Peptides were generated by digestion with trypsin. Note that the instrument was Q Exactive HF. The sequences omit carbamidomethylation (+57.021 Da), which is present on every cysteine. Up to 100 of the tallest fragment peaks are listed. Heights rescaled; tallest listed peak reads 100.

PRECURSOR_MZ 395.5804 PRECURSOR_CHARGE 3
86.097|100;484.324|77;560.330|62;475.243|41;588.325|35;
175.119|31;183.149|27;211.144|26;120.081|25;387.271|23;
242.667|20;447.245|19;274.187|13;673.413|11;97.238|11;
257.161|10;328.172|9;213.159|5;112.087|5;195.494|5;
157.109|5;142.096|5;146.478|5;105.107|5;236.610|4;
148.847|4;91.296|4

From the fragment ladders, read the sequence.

Converting the precursor at m/z 395.5804 (3+) to neutral mass gives 1183.719 Da.

Series: y; read from: C-terminus; start: water plus a proton (19.018):
y1 175.119: +156.101 = R
y2 274.187: +99.068 = V
y3 387.271: +113.084 = L/I
y4 484.324: +97.053 = P
The whole peptide (MH+) lies 700.40 above the last y ion, matching an unresolved gap

b series, read from the N-terminus, beginning at a proton (1.007):
b 328.172: +327.165 = an unresolved gap
b 475.243: +147.071 = F
b 588.325: +113.082 = L/I

Joining the ladders at b 588.325 and y 484.324: 113.08 = L/I

So far the sequence reads <gap 327.165>FLLPLVR, with masses in place of the unread parts. Any L could be I.

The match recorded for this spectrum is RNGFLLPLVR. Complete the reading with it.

327.165: RNG, 327.166 by calculation
Calculated mass 1183.719 Da; observed 1183.719 Da.

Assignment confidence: firm
What each peak is: 86.097 -> L/I immonium; 484.324 -> y(4); 560.330 -> a(5); 475.243 -> b(4); 588.325 -> b(5); 175.119 -> y(1); 183.149 -> LP-CO internal; 211.144 -> LP internal; 120.081 -> F immonium; 387.271 -> y(3); 242.667 -> y(4)++; 447.245 -> a(4); 274.187 -> y(2); 257.161 -> y(2)-NH3; 328.172 -> b(3); 213.159 -> LV internal; 112.087 -> R-NH3 immonium; 157.109 -> y(1)-H2O